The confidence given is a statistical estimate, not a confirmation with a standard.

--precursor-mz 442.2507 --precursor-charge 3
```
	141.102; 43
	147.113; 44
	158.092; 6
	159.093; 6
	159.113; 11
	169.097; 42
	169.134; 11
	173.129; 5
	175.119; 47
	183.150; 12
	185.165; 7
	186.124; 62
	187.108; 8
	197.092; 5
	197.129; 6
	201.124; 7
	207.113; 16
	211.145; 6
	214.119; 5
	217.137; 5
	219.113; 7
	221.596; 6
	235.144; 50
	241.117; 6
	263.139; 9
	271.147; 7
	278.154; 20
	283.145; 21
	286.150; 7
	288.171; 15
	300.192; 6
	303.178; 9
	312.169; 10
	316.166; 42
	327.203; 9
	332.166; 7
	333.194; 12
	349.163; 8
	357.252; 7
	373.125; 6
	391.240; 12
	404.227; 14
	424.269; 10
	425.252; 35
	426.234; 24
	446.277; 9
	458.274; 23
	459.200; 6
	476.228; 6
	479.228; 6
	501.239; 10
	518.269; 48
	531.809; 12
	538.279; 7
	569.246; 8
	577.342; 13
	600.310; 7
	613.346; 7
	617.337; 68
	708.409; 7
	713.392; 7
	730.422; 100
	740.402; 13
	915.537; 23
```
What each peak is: y1 +R 175.119, y2 +Q 303.178, y3 +T 404.227, y4 +N 518.269, y5 +V 617.337, y6 +I 730.422, y7 +K(+57.02) 915.537, y7++ 458.274, y8++ +F 531.809, b2 +VY 263.139, b5 +FK(+57.02)I 708.409, y1-NH3 158.092, y2-NH3 286.150, y4-NH3 501.239, y5-NH3 600.310, y6-NH3 713.392, a2 235.144, int VN-CO 186.124, int VN 214.119, int IVN 327.203, int FK(+57.02) 333.194, int FK(+57.02)I 446.277
Candidates, best first:
1) VYFK(+57.02)IVNTQR 0.90
Monoisotopic mass: 1323.7299 Da
Matched intensity: 50%
Cleavages seen: 8 of 9
Order taken from the database: V1-Y2

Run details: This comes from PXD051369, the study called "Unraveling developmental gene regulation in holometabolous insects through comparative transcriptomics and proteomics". Source species: Bombyx mori. Sample conditions: material: whole animal; time: egg, freshly laid (white); stage: egg. Enzyme: trypsin. Fragmentation: HCD; instrument: Orbitrap Exploris 480.